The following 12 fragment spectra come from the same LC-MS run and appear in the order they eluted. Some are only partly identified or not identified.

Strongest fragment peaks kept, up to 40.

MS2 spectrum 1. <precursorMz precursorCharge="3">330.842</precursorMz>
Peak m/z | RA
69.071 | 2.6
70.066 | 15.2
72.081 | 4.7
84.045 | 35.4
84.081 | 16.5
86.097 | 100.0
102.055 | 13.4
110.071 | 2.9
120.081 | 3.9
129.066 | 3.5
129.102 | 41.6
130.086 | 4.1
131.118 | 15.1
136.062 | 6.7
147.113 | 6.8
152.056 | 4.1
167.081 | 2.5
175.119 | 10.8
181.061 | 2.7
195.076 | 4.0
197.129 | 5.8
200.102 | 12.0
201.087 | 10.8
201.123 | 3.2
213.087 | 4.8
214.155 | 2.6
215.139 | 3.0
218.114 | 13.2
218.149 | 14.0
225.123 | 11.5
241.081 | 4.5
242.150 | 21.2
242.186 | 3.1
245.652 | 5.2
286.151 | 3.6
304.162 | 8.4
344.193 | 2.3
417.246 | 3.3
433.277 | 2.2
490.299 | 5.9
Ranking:
1. EEELGSKAK	75%
2. something unlisted	25%
Matched peaks: {"immonium L/I": 86.097, "y1-H2O": 129.102, "immonium E-H2O": 84.045, "immonium K-NH3": 84.081, "y2": 218.149, "a1": 102.055, "y1": 147.113, "y5": 490.299, "y5^2+": 245.652, "b2-H2O": 241.081, "y1-NH3": 130.086, "y2-NH3": 201.123, "GSKA internal": 344.193, "y4": 433.277}

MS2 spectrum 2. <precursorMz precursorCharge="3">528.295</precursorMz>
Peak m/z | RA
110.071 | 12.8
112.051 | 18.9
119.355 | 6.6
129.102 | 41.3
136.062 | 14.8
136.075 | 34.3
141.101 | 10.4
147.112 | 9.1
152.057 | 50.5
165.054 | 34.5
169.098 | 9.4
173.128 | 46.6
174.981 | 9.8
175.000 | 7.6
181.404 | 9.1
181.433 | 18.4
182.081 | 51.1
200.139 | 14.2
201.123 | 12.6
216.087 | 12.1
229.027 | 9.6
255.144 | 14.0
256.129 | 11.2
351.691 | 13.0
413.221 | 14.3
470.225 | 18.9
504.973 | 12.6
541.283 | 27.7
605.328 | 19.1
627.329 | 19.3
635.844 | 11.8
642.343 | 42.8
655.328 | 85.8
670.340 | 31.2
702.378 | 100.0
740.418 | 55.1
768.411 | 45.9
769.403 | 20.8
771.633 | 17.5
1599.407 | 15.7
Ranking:
1. GRGAAQNIIPASTGAAK	90%
Elemental formula: C66H115N23O22; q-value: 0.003; Cleavage: one end was not made by the enzyme
Matched peaks: {"y8": 702.378, "b7": 655.328, "a8": 740.418, "b8": 768.411, "y1-H2O": 129.102, "b6": 541.283, "a7": 627.329, "y7": 605.328, "b5": 413.221, "y2-H2O": 200.139, "y8^2+": 351.691, "y2-NH3": 201.123, "PAS internal": 256.129, "y1": 147.112}

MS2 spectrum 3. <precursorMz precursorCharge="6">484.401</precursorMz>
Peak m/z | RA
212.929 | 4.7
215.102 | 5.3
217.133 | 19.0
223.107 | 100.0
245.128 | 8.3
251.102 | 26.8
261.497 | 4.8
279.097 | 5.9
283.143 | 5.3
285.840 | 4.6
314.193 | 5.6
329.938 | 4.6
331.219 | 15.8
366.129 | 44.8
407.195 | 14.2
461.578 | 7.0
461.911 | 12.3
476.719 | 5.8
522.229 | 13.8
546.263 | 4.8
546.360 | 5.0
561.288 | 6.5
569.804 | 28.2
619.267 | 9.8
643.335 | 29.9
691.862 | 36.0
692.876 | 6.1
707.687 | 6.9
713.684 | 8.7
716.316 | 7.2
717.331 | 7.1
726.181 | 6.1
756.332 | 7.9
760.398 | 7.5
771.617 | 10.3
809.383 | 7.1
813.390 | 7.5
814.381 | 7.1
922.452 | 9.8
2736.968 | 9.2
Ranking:
1. SYDVPPPPM[Carbamidomethyl]EPDHPFYSNISKDRR	10%
2. SYD[Carbamidomethyl]VPPPPMEPDHPFYSNISKDRR	10%
3. SYDVPPPPMEPD[Carbamidomethyl]HPFYSNISKDRR	5%
4. something unlisted	75%
Matched peaks under the best match: {"a2": 223.107, "b3": 366.129, "y11^2+": 691.862, "y10^2+": 643.335, "y9^2+": 569.804, "b2": 251.102, "PF-CO internal": 217.133, "y2": 331.219, "y15-NH3^2+": 922.452, "PF internal": 245.128, "y12^2+": 760.398, "y13-NH3^2+": 809.383, "y11^3+": 461.578, "y9-NH3^2+": 561.288, "YD internal": 279.097, "y2-NH3": 314.193, "DV internal": 215.102}

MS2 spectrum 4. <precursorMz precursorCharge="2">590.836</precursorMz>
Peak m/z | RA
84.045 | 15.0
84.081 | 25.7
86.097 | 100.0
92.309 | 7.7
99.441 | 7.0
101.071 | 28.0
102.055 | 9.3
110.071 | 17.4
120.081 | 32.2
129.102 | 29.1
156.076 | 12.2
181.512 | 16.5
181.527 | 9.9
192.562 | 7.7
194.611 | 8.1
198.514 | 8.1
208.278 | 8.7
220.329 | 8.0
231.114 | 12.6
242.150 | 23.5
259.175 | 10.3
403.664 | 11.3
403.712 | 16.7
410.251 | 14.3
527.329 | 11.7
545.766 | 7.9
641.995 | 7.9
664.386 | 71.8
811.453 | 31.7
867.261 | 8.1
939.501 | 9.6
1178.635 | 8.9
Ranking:
1. AGLQFPVGRVH	75%
2. something unlisted	25%
Matched peaks: {"immonium L/I": 86.097, "y6": 664.386, "immonium F": 120.081, "y7": 811.453, "a2": 101.071, "b3": 242.150, "immonium H": 110.071, "immonium Q-NH3": 84.045, "PVGR internal": 410.251, "y1": 156.076}

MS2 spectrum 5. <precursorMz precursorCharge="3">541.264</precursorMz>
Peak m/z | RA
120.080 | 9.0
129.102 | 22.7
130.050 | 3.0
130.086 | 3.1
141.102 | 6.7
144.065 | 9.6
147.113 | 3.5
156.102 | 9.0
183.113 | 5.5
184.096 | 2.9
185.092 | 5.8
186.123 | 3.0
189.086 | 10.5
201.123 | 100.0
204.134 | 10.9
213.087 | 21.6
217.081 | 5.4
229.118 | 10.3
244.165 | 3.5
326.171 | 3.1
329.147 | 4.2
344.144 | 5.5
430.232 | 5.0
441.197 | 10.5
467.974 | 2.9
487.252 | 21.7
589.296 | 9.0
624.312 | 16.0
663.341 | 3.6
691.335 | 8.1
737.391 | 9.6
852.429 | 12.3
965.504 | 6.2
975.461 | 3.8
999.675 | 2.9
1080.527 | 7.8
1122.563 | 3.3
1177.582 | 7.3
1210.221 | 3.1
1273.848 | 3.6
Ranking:
1. DIDTPDIDIHGPEGK	99%
Elemental formula: C69H108N18O27; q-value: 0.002; Protein: AHNAK nucleoprotein (Ahnak, E9Q616); Taxon: Mus musculus; Cleavage: one end was not made by the enzyme
Matched peaks: {"a2": 201.123, "y1-H2O": 129.102, "y5": 487.252, "PD internal": 213.087, "y6": 624.312, "y8": 852.429, "y2": 204.134, "DT-CO internal": 189.086, "PDID internal": 441.197, "b2": 229.118, "y7": 737.391, "y11^2+": 589.296, "y10": 1080.527, "y11": 1177.582, "y9": 965.504, "PD-CO internal": 185.092, "b3": 344.144, "DT internal": 217.081, "y4": 430.232, "y1": 147.113, "y1-NH3": 130.086, "PDI internal": 326.171, "y2-H2O": 186.123}

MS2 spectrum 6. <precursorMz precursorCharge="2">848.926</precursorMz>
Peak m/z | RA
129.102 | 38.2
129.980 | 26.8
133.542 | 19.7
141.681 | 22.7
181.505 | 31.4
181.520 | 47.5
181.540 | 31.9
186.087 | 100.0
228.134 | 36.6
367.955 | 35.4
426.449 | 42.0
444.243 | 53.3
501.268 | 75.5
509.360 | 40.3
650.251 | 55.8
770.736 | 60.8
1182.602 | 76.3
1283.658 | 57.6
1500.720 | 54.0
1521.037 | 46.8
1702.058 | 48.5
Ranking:
1. ANLDTPDINIEGPEAK	90%
Elemental formula: C72H117N19O28; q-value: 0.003; Protein: AHNAK nucleoprotein (Ahnak, E9Q616); Taxon: Mus musculus; Cleavage: one end was not made by the enzyme
Matched peaks: {"b2": 186.087, "y11": 1182.602, "y5": 501.268, "y12": 1283.658, "y4": 444.243, "y1-H2O": 129.102}

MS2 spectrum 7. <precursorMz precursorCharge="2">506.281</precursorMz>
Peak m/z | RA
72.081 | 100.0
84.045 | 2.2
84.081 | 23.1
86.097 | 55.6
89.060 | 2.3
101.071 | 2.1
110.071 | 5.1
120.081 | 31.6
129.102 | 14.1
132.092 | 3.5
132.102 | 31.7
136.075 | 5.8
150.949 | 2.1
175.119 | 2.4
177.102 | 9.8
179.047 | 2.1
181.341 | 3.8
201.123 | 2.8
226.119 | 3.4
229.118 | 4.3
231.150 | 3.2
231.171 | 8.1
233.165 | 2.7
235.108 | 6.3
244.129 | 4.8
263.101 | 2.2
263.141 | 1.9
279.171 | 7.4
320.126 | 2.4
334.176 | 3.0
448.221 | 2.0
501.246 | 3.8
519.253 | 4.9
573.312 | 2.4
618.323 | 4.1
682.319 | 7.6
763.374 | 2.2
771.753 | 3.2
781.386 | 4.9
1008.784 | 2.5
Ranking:
1. GFDKAYVVL	99%
Elemental formula: C49H74N10O13; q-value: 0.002; Protein: Barrier-to-autointegration factor (Banf1, O54962); Taxon: Mus musculus; Cleavage: one end was not made by the enzyme
Matched peaks: {"immonium V": 72.081, "immonium L/I": 86.097, "y1": 132.102, "immonium F": 120.081, "immonium K-NH3": 84.081, "a2": 177.102, "y2": 231.171, "b6": 682.319, "AY internal": 235.108, "immonium Y": 136.075, "b7": 781.386, "b5": 519.253, "DK internal": 244.129, "b5-H2O": 501.246, "AYV internal": 334.176, "b3": 320.126, "FD internal": 263.101, "b7-H2O": 763.374, "b4": 448.221, "YV internal": 263.141}

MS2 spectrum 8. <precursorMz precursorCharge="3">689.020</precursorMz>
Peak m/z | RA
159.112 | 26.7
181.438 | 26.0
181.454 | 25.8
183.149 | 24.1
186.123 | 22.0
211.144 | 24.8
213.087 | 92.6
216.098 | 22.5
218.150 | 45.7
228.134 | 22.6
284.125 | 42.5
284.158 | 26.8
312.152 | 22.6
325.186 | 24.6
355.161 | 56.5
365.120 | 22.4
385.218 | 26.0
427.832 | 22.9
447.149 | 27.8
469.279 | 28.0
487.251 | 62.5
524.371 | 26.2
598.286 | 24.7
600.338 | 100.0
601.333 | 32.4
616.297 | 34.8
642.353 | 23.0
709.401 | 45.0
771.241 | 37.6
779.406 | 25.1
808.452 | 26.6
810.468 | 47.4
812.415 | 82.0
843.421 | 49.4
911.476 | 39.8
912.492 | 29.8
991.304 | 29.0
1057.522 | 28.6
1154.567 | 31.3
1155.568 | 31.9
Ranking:
1. SGPKVDIDVPDVNIEGPDAK	90%
Elemental formula: C89H145N23O33; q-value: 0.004; Protein: AHNAK nucleoprotein (Ahnak, E9Q616); Taxon: Mus musculus; Cleavage: one end was not made by the enzyme
Matched peaks: {"b8": 812.415, "y5": 487.251, "y8": 843.421, "y2": 218.150, "EGP internal": 284.125, "b9": 911.476, "y6": 616.297, "y11 13C": 1155.568, "y11": 1154.567, "y10": 1057.522, "b5": 469.279, "y6-H2O": 598.286}

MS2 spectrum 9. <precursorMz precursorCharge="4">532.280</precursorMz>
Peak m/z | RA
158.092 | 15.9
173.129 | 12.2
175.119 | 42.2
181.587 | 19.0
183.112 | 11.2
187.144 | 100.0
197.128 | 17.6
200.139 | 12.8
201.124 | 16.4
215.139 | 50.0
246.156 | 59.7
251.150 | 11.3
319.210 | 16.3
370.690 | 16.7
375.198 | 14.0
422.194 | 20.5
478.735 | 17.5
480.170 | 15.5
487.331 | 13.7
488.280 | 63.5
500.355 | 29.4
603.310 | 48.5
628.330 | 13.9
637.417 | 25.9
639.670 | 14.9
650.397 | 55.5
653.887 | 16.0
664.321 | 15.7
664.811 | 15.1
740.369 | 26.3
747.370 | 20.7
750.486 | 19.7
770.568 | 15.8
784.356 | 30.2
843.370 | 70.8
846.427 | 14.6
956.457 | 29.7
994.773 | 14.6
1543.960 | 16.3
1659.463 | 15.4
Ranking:
1. LTAKKQELEEICHDLEAR	99%
Elemental formula: C90H152N26O31S; Protein: Myosin-9 (Myh9, Q8VDD5); Taxon: Mus musculus
Matched peaks: {"a2": 187.144, "y7": 843.370, "y4": 488.280, "y2": 246.156, "b2": 215.139, "y5": 603.310, "y1": 175.119, "y13-NH3^2+": 784.356, "y8": 956.457, "y6": 740.369, "y7^2+": 422.194, "b2-H2O": 197.128, "y8^2+": 478.735, "y6^2+": 370.690, "y1-NH3": 158.092, "y11^2+": 664.321, "y3": 375.198, "AK internal": 200.139}

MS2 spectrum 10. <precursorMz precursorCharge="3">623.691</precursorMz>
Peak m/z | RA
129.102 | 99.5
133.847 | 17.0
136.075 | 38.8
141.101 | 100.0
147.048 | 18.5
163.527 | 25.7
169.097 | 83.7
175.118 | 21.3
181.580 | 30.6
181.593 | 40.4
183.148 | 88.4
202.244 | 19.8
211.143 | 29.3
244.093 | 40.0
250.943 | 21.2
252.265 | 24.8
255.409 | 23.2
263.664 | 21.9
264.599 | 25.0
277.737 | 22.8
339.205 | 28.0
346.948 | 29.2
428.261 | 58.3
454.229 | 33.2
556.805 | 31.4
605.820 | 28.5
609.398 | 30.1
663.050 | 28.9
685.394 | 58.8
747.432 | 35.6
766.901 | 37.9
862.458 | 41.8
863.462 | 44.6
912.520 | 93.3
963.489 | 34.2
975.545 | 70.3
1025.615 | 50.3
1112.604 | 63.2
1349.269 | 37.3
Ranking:
1. PLQDVYKIGGIGTVPVGR	90%
Elemental formula: C85H141N23O24; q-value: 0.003; Cleavage: one end was not made by the enzyme
Matched peaks: {"y10": 912.520, "a2": 183.148, "y7": 685.394, "y4": 428.261, "y11": 1025.615, "immonium Y": 136.075, "b4": 454.229, "b2": 211.143, "b3": 339.205, "y1": 175.118}

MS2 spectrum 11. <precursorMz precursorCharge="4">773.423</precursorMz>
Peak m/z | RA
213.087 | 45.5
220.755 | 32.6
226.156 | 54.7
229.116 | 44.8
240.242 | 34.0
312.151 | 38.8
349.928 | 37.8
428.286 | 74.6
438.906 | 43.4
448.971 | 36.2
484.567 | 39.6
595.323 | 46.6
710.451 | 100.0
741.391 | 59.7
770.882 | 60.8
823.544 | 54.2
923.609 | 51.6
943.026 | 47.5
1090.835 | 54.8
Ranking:
1. QGKAQVEIITDGEEPAEMIQVLGPKPALK isolated at M+1	60%
2. something unlisted	40%
Matched peaks: {"y7": 710.451, "y4": 428.286, "b7": 741.391, "y8": 823.544, "b6-NH3": 595.323}

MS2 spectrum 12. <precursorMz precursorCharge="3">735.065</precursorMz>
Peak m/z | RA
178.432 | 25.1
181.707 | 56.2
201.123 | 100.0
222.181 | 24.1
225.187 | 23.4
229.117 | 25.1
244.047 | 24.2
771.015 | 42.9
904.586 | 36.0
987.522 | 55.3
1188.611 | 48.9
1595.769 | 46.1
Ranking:
1. DLEVDTTLKSLSQQIENIR isolated at M+1	60%
2. something unlisted	40%
Matched peaks: {"a2": 201.123, "y8": 987.522, "b2": 229.117}

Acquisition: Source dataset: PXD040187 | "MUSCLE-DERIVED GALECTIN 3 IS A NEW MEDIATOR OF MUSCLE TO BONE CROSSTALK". The sample was taken from Mus musculus. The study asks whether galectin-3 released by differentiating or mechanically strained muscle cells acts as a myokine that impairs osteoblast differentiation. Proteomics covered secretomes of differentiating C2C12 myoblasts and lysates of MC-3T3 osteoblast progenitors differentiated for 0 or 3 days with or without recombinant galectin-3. Peptides were generated by digestion with trypsin. Note that the instrument was Q Exactive.